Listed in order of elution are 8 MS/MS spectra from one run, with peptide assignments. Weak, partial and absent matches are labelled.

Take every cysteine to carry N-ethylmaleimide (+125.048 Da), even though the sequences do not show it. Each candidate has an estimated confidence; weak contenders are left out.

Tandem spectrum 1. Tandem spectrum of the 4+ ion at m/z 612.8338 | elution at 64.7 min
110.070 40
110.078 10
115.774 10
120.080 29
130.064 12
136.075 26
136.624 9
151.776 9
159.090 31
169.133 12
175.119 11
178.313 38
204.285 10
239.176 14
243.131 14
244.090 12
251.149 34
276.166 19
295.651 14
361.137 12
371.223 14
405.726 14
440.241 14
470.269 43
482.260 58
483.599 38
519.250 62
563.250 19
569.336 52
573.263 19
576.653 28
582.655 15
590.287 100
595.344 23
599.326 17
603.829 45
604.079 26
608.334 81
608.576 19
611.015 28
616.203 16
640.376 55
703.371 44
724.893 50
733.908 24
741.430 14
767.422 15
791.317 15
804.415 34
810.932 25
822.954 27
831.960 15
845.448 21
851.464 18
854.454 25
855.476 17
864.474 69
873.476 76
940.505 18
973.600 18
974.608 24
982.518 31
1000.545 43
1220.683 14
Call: DRVVVATSSSLLHT[Dehydrated]PVTLANETR
Match confidence: about even
Also possible: DRVVVATSSS[Dehydrated]LLHTPVTLANETR (less likely)
The peaks do not settle the modification site.
Measured neutral mass: 2447.306 Da
What each peak is for the leading candidate:
110.070 40 immonium H
110.078 10 none
115.774 10 none
120.080 29 none
130.064 12 none
136.075 26 none
136.624 9 none
151.776 9 none
159.090 31 none
169.133 12 none
175.119 11 y1
178.313 38 none
204.285 10 none
239.176 14 none
243.131 14 none
244.090 12 int. NE
251.149 34 int. LH
276.166 19 y2
295.651 14 y5++
361.137 12 none
371.223 14 none
405.726 14 b8-H2O++
440.241 14 none
470.269 43 b4
482.260 58 none
483.599 38 b14+++
519.250 62 y4
563.250 19 none
569.336 52 b5
573.263 19 y5-NH3
576.653 28 none
582.655 15 b17+++
590.287 100 y5
595.344 23 none
599.326 17 none
603.829 45 none
604.079 26 none
608.334 81 parent-H2O++++
608.576 19 parent-NH3++++
611.015 28 none
616.203 16 none
640.376 55 b6
703.371 44 y6
724.893 50 b14++
733.908 24 none
741.430 14 b7
767.422 15 y14++
791.317 15 none
804.415 34 y7
810.932 25 y15++
822.954 27 b16++
831.960 15 none
845.448 21 y16-H2O++
851.464 18 none
854.454 25 y16++
855.476 17 none
864.474 69 b17-H2O++
873.476 76 b17++
940.505 18 y18++
973.600 18 none
974.608 24 none
982.518 31 y9-H2O
1000.545 43 y9
1220.683 14 none

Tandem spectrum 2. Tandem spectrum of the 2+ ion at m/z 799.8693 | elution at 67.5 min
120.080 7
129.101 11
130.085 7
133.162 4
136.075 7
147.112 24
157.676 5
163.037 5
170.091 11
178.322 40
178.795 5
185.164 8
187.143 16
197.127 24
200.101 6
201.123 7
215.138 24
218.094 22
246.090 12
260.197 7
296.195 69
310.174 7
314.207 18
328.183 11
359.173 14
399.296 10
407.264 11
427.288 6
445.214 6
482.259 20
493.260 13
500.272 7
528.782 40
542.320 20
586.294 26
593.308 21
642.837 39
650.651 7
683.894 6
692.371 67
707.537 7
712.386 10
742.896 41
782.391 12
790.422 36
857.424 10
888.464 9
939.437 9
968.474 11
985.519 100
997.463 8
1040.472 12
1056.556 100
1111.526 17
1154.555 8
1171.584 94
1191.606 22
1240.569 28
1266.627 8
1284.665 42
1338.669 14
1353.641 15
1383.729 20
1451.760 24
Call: NMIEATTNMPWYK
Match confidence: highly likely
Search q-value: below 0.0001
Measured neutral mass: 1597.724 Da
Termini: one end was not made by the enzyme
What each peak is:
120.080 7 none
129.101 11 y1-H2O
130.085 7 y1-NH3
133.162 4 none
136.075 7 immonium Y
147.112 24 y1
157.676 5 none
163.037 5 none
170.091 11 none
178.322 40 none
178.795 5 none
185.164 8 none
187.143 16 none
197.127 24 none
200.101 6 none
201.123 7 none
215.138 24 none
218.094 22 a2
246.090 12 b2
260.197 7 none
296.195 69 none
310.174 7 y2
314.207 18 none
328.183 11 none
359.173 14 b3
399.296 10 none
407.264 11 none
427.288 6 none
445.214 6 none
482.259 20 none
493.260 13 none
500.272 7 none
528.782 40 none
542.320 20 none
586.294 26 none
593.308 21 y4
642.837 39 none
650.651 7 none
683.894 6 none
692.371 67 none
707.537 7 none
712.386 10 none
742.896 41 none
782.391 12 none
790.422 36 none
857.424 10 none
888.464 9 none
939.437 9 y7
968.474 11 none
985.519 100 none
997.463 8 none
1040.472 12 y8
1056.556 100 none
1111.526 17 y9
1154.555 8 none
1171.584 94 none
1191.606 22 none
1240.569 28 y10
1266.627 8 none
1284.665 42 none
1338.669 14 none
1353.641 15 y11
1383.729 20 none
1451.760 24 none

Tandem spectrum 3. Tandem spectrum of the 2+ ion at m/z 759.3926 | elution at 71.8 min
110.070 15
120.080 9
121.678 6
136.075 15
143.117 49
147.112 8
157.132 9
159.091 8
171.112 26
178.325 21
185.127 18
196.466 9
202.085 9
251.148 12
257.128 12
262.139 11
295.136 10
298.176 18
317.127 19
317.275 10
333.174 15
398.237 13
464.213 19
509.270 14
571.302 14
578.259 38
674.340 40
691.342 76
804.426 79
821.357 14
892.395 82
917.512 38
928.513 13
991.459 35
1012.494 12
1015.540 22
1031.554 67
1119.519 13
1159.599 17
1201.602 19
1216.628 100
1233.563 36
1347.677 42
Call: AVMGQNLILNMADK
Match confidence: almost certain
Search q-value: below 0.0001
Measured neutral mass: 1516.771 Da
Termini: one end was not made by the enzyme
What each peak is:
110.070 15 none
120.080 9 none
121.678 6 none
136.075 15 none
143.117 49 a2
147.112 8 y1
157.132 9 none
159.091 8 none
171.112 26 b2
178.325 21 none
185.127 18 none
196.466 9 none
202.085 9 none
251.148 12 none
257.128 12 none
262.139 11 y2
295.136 10 none
298.176 18 none
317.127 19 int. MGQ
317.275 10 none
333.174 15 y3
398.237 13 none
464.213 19 y4
509.270 14 none
571.302 14 y10-H2O++
578.259 38 y5
674.340 40 y12++
691.342 76 y6
804.426 79 y7
821.357 14 none
892.395 82 none
917.512 38 y8
928.513 13 none
991.459 35 none
1012.494 12 none
1015.540 22 none
1031.554 67 y9
1119.519 13 none
1159.599 17 y10
1201.602 19 none
1216.628 100 y11
1233.563 36 none
1347.677 42 y12

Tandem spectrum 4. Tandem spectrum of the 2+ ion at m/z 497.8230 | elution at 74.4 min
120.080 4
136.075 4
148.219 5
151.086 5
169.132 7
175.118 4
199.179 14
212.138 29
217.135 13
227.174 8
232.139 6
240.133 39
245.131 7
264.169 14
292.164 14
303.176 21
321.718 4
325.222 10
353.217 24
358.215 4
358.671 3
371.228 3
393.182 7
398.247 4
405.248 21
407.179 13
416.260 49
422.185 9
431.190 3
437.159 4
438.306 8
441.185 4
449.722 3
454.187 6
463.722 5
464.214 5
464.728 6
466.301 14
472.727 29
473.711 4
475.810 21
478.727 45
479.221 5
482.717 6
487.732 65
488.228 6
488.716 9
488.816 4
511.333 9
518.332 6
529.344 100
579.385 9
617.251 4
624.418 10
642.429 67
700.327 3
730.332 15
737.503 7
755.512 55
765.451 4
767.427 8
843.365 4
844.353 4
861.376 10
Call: GT[Dehydrated]VLILLAGR
Match confidence: highly likely
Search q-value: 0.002
Measured neutral mass: 993.631 Da
What each peak is:
120.080 4 none
136.075 4 none
148.219 5 none
151.086 5 none
169.132 7 none
175.118 4 y1
199.179 14 int. LI-CO
212.138 29 a3
217.135 13 none
227.174 8 int. LI
232.139 6 y2
240.133 39 b3
245.131 7 none
264.169 14 none
292.164 14 none
303.176 21 y3
321.718 4 y6++
325.222 10 a4
353.217 24 b4
358.215 4 none
358.671 3 none
371.228 3 none
393.182 7 none
398.247 4 y4-H2O
405.248 21 none
407.179 13 none
416.260 49 y4
422.185 9 none
431.190 3 none
437.159 4 none
438.306 8 a5
441.185 4 none
449.722 3 none
454.187 6 none
463.722 5 none
464.214 5 none
464.728 6 none
466.301 14 b5
472.727 29 none
473.711 4 none
475.810 21 none
478.727 45 none
479.221 5 none
482.717 6 none
487.732 65 none
488.228 6 none
488.716 9 none
488.816 4 parent-H2O++
511.333 9 none
518.332 6 none
529.344 100 y5
579.385 9 b6
617.251 4 none
624.418 10 none
642.429 67 y6
700.327 3 none
730.332 15 none
737.503 7 none
755.512 55 y7
765.451 4 none
767.427 8 none
843.365 4 none
844.353 4 none
861.376 10 none

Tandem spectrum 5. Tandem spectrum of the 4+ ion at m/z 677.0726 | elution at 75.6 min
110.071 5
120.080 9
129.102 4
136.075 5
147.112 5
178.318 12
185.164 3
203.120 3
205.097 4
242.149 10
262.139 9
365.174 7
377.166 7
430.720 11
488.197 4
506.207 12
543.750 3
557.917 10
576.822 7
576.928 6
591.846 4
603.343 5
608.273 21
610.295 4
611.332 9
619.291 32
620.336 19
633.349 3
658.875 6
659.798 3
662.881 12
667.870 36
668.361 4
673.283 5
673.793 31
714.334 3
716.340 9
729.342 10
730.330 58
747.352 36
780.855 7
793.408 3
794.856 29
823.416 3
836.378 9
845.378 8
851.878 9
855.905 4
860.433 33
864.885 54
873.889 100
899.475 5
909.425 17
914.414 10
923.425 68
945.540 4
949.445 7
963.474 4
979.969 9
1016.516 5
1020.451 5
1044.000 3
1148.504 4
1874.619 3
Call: TREGNDLYHEMIETGVIQLEN[Deamidated]DK
Match confidence: almost certain
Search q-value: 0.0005
Measured neutral mass: 2704.261 Da
What each peak is:
110.071 5 immonium H
120.080 9 none
129.102 4 y1-H2O
136.075 5 immonium Y
147.112 5 y1
178.318 12 none
185.164 3 none
203.120 3 none
205.097 4 none
242.149 10 int. IQ
262.139 9 y2
365.174 7 y6-H2O++
377.166 7 y3
430.720 11 y7++
488.197 4 y4-H2O
506.207 12 y4
543.750 3 b9++
557.917 10 none
576.822 7 none
576.928 6 none
591.846 4 none
603.343 5 none
608.273 21 b10++
610.295 4 none
611.332 9 none
619.291 32 y5
620.336 19 none
633.349 3 none
658.875 6 none
659.798 3 none
662.881 12 none
667.870 36 none
668.361 4 none
673.283 5 b6
673.793 31 b11++
714.334 3 none
716.340 9 none
729.342 10 y6-H2O
730.330 58 b12++
747.352 36 y6
780.855 7 none
793.408 3 none
794.856 29 b13++
823.416 3 none
836.378 9 b14-H2O++
845.378 8 b14++
851.878 9 none
855.905 4 none
860.433 33 y7
864.885 54 b15-H2O++
873.889 100 b15++
899.475 5 none
909.425 17 none
914.414 10 b16-H2O++
923.425 68 b16++
945.540 4 none
949.445 7 b8
963.474 4 none
979.969 9 b17++
1016.516 5 y9
1020.451 5 none
1044.000 3 b18++
1148.504 4 none
1874.619 3 none

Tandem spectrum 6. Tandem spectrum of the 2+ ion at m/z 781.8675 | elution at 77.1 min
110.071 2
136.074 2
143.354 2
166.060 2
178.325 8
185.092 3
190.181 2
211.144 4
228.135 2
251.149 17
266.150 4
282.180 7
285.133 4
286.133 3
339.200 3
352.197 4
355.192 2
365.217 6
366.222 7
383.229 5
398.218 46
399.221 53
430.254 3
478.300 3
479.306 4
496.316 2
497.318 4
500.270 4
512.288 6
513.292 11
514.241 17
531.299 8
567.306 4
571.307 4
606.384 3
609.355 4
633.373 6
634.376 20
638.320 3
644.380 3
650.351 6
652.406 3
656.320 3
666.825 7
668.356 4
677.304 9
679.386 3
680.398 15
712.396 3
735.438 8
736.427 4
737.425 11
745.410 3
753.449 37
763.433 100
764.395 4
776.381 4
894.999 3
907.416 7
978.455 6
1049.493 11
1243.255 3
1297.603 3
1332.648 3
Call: ETPSVAAMVYPFGGH
Match confidence: more likely than not
Measured neutral mass: 1561.720 Da
What each peak is:
110.071 2 immonium H
136.074 2 immonium Y
143.354 2 none
166.060 2 none
178.325 8 none
185.092 3 none
190.181 2 none
211.144 4 none
228.135 2 none
251.149 17 none
266.150 4 none
282.180 7 none
285.133 4 none
286.133 3 none
339.200 3 none
352.197 4 none
355.192 2 none
365.217 6 none
366.222 7 none
383.229 5 none
398.218 46 none
399.221 53 none
430.254 3 none
478.300 3 none
479.306 4 none
496.316 2 none
497.318 4 none
500.270 4 none
512.288 6 none
513.292 11 none
514.241 17 b5
531.299 8 none
567.306 4 none
571.307 4 none
606.384 3 none
609.355 4 none
633.373 6 none
634.376 20 none
638.320 3 b7-H2O
644.380 3 none
650.351 6 none
652.406 3 none
656.320 3 b7
666.825 7 y13++
668.356 4 none
677.304 9 y6
679.386 3 none
680.398 15 none
712.396 3 none
735.438 8 none
736.427 4 none
737.425 11 none
745.410 3 none
753.449 37 none
763.433 100 none
764.395 4 none
776.381 4 y7
894.999 3 none
907.416 7 y8
978.455 6 y9
1049.493 11 b10
1243.255 3 none
1297.603 3 none
1332.648 3 y13

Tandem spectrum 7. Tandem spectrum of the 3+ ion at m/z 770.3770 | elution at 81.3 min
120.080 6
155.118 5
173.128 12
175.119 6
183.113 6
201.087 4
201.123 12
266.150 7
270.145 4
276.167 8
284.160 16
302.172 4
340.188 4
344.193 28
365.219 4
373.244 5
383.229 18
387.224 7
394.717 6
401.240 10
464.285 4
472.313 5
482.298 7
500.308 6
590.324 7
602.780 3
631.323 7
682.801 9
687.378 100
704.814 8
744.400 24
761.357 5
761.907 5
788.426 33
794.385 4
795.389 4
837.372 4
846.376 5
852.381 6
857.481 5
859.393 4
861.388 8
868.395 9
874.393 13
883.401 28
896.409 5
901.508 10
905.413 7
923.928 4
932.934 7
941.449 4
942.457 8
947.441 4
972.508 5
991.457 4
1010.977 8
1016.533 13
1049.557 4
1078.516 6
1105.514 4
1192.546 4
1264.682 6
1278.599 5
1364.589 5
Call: LSTVVPELVSGSADLTPSNLTR with an iron(III) ion in place of three protons (+52.911 Da) (unlocalised)
Match confidence: highly likely
Measured neutral mass: 2308.109 Da
What each peak is:
120.080 6 none
155.118 5 none
173.128 12 a2
175.119 6 y1
183.113 6 b2-H2O
201.087 4 none
201.123 12 b2
266.150 7 none
270.145 4 none
276.167 8 y2
284.160 16 b3-H2O
302.172 4 b3
340.188 4 none
344.193 28 y6++
365.219 4 none
373.244 5 a4
383.229 18 b4-H2O
387.224 7 int. STVV
394.717 6 y7++
401.240 10 b4
464.285 4 none
472.313 5 a5
482.298 7 b5-H2O
500.308 6 b5
590.324 7 y5
602.780 3 none
631.323 7 none
682.801 9 none
687.378 100 y6
704.814 8 none
744.400 24 none
761.357 5 none
761.907 5 none
788.426 33 y7
794.385 4 none
795.389 4 none
837.372 4 none
846.376 5 none
852.381 6 none
857.481 5 none
859.393 4 none
861.388 8 none
868.395 9 none
874.393 13 b8-H2O
883.401 28 none
896.409 5 y17-H2O++
901.508 10 y8
905.413 7 y17++
923.928 4 none
932.934 7 none
941.449 4 none
942.457 8 none
947.441 4 none
972.508 5 none
991.457 4 none
1010.977 8 none
1016.533 13 y9
1049.557 4 none
1078.516 6 none
1105.514 4 none
1192.546 4 none
1264.682 6 none
1278.599 5 none
1364.589 5 none

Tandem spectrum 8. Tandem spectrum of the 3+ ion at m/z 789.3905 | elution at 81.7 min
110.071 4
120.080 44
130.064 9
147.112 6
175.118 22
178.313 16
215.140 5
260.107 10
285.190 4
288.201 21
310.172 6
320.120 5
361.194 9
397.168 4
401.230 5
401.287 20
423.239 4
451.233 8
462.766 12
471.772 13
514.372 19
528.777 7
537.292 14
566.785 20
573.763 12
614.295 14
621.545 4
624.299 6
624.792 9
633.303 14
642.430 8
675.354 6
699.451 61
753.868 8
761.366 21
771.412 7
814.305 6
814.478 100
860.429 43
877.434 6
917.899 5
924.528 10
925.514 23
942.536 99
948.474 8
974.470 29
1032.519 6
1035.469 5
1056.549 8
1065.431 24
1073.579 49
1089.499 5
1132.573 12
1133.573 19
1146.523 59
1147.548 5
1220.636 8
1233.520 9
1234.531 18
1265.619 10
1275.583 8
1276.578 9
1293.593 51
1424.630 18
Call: IEAHYFVNN[Deamidated]GFMQDGQLLLR
Match confidence: almost certain
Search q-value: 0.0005
Measured neutral mass: 2365.150 Da
What each peak is:
110.071 4 immonium H
120.080 44 immonium F
130.064 9 none
147.112 6 none
175.118 22 y1
178.313 16 none
215.140 5 a2
260.107 10 int. MQ
285.190 4 none
288.201 21 y2
310.172 6 none
320.120 5 none
361.194 9 none
397.168 4 none
401.230 5 none
401.287 20 y3
423.239 4 none
451.233 8 b4
462.766 12 y8-H2O++
471.772 13 y8++
514.372 19 y4
528.777 7 y9-NH3++
537.292 14 y9++
566.785 20 none
573.763 12 b10++
614.295 14 b5
621.545 4 none
624.299 6 none
624.792 9 none
633.303 14 none
642.430 8 y5
675.354 6 none
699.451 61 y6
753.868 8 y13++
761.366 21 b6
771.412 7 none
814.305 6 none
814.478 100 y7
860.429 43 b7
877.434 6 none
917.899 5 b16-H2O++
924.528 10 y8-H2O
925.514 23 y8-NH3
942.536 99 y8
948.474 8 none
974.470 29 b8
1032.519 6 none
1035.469 5 none
1056.549 8 y9-NH3
1065.431 24 none
1073.579 49 y9
1089.499 5 b9
1132.573 12 none
1133.573 19 none
1146.523 59 b10
1147.548 5 none
1220.636 8 y10
1233.520 9 none
1234.531 18 none
1265.619 10 none
1275.583 8 b11-H2O
1276.578 9 b11-NH3
1293.593 51 b11
1424.630 18 b12

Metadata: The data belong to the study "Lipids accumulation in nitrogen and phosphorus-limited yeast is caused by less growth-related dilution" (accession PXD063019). Organisms in this study: Yarrowia lipolytica and Rhodotorula toruloides. Sample details: strain: IFO0880; material: cells; method: label-free data-dependent acquisition, Orbitrap Fusion Lumos. Peptides were produced with trypsin as the protease. MS2 fragmentation method: HCD.